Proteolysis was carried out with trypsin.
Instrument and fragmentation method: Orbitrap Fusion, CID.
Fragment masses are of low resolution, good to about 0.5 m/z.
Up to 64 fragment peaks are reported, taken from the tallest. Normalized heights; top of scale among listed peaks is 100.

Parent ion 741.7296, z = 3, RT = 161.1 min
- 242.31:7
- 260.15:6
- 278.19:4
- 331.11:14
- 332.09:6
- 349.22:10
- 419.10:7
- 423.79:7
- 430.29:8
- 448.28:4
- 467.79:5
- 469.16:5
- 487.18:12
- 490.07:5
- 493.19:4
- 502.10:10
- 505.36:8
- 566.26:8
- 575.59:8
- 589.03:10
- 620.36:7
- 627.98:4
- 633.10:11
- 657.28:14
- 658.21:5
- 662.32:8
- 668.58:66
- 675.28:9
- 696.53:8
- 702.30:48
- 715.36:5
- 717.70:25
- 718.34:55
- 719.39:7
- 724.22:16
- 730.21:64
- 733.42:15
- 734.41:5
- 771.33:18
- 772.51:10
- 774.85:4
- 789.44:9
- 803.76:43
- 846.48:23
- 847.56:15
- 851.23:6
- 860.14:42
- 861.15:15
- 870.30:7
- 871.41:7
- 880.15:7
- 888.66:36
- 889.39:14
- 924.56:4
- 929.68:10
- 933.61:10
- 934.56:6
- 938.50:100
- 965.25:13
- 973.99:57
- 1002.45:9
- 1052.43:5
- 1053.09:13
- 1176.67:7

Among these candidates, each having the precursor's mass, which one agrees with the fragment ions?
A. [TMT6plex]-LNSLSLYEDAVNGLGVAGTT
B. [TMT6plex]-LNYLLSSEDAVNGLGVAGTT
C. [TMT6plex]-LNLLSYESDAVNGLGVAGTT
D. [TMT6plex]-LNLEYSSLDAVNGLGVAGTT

Best fit: B

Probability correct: 0.99
Peak assignments: y3-18 at 260.15, y3 at 278.19, y4-18 at 331.11, y4 at 349.22, y5-18 at 430.29, y5 at 448.28, y6-18 at 487.18, y6 at 505.36, b3 at 620.36, b9^2 at 633.10, y8-18 at 657.28, y8-18 13C at 658.21, b10^2 at 668.58, y8 at 675.28, b4-18 at 715.36, b11^2 at 718.34, b4 at 733.42, b4 13C at 734.41, y9-18 at 771.33, y9-18 13C at 772.51, b12^2 at 774.85, y9 at 789.44, b13^2 at 803.76, b5 at 846.48, b5 13C at 847.56, b14^2 at 860.14, b15^2 at 888.66, b6 at 933.61, b6 13C at 934.56, b16^2 at 938.50, b17^2 at 973.99, b18^2 or b7-18 at 1002.45